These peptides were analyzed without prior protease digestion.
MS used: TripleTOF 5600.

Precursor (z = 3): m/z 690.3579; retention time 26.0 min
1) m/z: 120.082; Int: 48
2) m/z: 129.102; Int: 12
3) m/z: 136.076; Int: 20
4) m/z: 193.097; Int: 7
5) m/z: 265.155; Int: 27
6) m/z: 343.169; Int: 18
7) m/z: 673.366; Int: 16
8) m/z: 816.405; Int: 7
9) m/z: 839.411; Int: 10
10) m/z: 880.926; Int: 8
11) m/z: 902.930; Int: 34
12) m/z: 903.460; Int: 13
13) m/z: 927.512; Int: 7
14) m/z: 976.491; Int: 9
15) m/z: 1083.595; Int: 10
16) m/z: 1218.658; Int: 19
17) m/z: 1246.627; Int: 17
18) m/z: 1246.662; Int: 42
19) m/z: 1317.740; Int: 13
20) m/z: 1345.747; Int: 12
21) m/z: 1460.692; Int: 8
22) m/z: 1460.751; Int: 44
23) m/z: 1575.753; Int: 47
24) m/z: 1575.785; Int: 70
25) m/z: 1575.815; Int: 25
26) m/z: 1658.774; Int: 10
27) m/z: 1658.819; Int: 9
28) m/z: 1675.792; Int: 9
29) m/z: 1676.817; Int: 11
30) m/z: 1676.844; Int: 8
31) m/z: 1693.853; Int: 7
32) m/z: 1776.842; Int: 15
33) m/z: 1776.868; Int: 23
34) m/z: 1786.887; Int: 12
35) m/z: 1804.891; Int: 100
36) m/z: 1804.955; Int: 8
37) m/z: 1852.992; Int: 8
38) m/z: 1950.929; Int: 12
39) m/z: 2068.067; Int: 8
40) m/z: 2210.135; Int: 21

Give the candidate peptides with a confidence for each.
- RGEPRFIAVGYVDDTQFV: high, 99%

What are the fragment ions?
  1804.891 b16
  1575.785 b14
  120.082 immonium F
  1460.751 b13
  1246.662 b11
  265.155 y2
  136.076 immonium Y
  343.169 b3
  673.366 b12 2+
  1317.740 a12
  1786.887 b16-H2O
  1345.747 b12
  1083.595 b10
  976.491 b17 2+
  1658.819 b15-H2O
  1676.844 b15
  927.512 b8

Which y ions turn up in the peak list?
y2.